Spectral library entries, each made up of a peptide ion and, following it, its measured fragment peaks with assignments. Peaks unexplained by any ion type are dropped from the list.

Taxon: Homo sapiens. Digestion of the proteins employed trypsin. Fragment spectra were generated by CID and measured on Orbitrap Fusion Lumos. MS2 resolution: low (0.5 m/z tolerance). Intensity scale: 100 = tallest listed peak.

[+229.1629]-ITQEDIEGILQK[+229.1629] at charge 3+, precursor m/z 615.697
-----
376.33;55.52 [y1]
377.30;14.53 [y1 isotope]
459.14;5.59 [y6^2]
465.66;26.03 [b6^2]
504.44;78.68 [y2]
505.43;29.40 [y2 isotope]
530.04;18.86 [b7^2]
544.46;4.02 [a3]
558.67;81.97 [b8^2]
599.50;6.52 [y3-H2O]
671.87;100.00 [b10^2]
787.54;2.65 [y5]
816.53;5.75 [b5]
929.59;5.93 [b6]
1058.59;5.34 [b7]
1115.66;22.78 [b8]
1228.65;4.22 [b9]
-----
Conf.: almost certain, 99%

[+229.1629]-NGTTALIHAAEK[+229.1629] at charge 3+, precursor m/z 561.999
-----
376.35;23.83 [y1]
392.79;51.03 [y5^2]
394.23;6.46 [b6^2]
449.31;6.43 [y6^2]
450.88;3.64 [b7^2]
487.35;4.83 [y2-H2O]
505.40;38.31 [y2]
519.44;100.00 [b8^2]
554.94;46.97 [b9^2]
576.41;75.44 [y3]
577.39;6.15 [y3 isotope]
590.38;25.22 [b10^2]
647.44;71.29 [y4]
648.41;5.91 [y4 isotope]
654.94;17.71 [b11^2]
674.41;12.98 [b5]
784.51;23.12 [y5]
787.50;34.99 [b6]
788.42;3.68 [b6 isotope]
900.63;72.95 [b7]
901.65;7.98 [b7 isotope]
-----
Conf.: almost certain, 99%

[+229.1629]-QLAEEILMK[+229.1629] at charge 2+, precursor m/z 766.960
-----
330.24;19.08 [a1]
358.24;70.36 [b1]
376.34;55.37 [y1]
443.33;9.95 [a2]
471.36;55.96 [b2]
489.36;6.73 [y2-H2O]
507.39;69.68 [y2]
514.39;4.28 [a3]
542.40;42.99 [b3]
620.48;74.46 [y3]
643.46;6.96 [a4]
671.46;64.75 [b4]
733.55;55.27 [y4]
734.67;6.46 [y4 isotope]
758.28;54.98 [parent-H2O^2]
772.55;6.64 [a5]
800.54;79.88 [b5]
801.56;2.99 [b5 isotope]
844.58;6.20 [y5-H2O]
862.63;55.22 [y5]
885.59;6.34 [a6]
913.64;76.27 [b6]
973.68;9.30 [y6-H2O]
991.66;58.94 [y6]
992.75;3.25 [y6 isotope]
1026.68;82.67 [b7]
1027.66;5.05 [b7 isotope]
1062.70;90.67 [y7]
1063.75;5.12 [y7 isotope]
1157.76;39.50 [b8]
1175.75;100.00 [y8]
1176.71;6.21 [y8 isotope]
-----
Conf.: almost certain, 99%